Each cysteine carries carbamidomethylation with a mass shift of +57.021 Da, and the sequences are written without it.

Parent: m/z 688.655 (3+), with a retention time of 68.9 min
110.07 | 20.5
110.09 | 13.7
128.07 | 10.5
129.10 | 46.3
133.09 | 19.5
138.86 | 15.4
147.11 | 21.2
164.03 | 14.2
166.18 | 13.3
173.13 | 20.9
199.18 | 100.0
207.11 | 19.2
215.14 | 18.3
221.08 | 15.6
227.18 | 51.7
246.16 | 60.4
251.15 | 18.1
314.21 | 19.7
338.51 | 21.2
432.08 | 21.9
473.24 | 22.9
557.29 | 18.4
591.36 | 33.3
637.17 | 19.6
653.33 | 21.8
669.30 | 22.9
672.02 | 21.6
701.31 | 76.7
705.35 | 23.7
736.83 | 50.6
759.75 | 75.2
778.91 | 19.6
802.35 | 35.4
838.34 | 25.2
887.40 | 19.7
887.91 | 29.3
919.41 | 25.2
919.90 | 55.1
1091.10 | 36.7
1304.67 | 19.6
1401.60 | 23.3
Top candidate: LLSFMAPIDHTTM(ox)NDDAR
Estimated confidence: 0.90
Lower-ranked matches: -
Chemical formula: C87H138N24O30S2
Share of listed intensity explained: 46%
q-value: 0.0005
Interpreted peaks:
immonium H	110.07
a2	199.18
b2	227.18
y2	246.16
b3	314.21
y12++	701.31
y13++	736.83
y14++	802.35
y7	838.34
y16-CH4SO++	887.40
y16++	919.41
y16++ isotope	919.90
y12	1401.60

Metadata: The sample was taken from Homo sapiens. Recorded for this sample: strain: RPMI8226; material: myeloma cell line immunoprecipitate; genotype: transfected with HA-EZH2 plasmid; treatment: anti-HA immunoprecipitation (bait HA-EZH2); extract: anti-HA immunoprecipitate, SDS-PAGE gel band, trypsin digest. The enzyme used for digestion was trypsin. Data were collected with HCD fragmentation on LTQ Orbitrap.